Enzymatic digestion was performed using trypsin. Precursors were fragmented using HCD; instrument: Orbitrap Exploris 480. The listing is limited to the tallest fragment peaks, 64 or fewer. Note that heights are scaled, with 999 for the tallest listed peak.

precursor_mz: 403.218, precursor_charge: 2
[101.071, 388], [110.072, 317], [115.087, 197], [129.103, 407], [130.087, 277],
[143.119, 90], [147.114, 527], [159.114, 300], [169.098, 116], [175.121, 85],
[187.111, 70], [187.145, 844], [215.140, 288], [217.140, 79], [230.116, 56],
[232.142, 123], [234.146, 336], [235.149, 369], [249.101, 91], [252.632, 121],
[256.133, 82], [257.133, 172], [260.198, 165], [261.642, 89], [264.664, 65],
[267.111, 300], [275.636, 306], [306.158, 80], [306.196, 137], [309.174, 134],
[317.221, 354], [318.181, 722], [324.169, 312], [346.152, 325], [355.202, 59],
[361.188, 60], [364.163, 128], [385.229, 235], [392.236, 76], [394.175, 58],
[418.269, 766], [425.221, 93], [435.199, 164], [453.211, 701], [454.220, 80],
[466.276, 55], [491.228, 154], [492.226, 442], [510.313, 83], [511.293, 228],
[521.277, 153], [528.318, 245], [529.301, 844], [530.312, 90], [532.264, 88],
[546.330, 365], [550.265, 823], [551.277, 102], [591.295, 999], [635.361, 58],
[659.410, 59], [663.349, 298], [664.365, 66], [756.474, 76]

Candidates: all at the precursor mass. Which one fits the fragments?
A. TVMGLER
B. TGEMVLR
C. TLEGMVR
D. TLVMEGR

Select D (TLVMEGR).

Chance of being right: 0.98
Interpreted peaks: 175.12 = y1; 187.15 = a2; 215.14 = b2; 232.14 = y2; 361.19 = y3; 492.23 = y4; 591.30 = y5
Another precursor seems to contribute: SVHEPLQTGLK, 3+, precursor 403.56. Ions: 147.11 = y1; 187.11 = b2; 260.20 = y2; 317.22 = y3; 324.17 = b3; 418.27 = y4; 453.21 = b4; 546.33 = y5; 550.27 = b5; 659.41 = y6; 663.35 = b6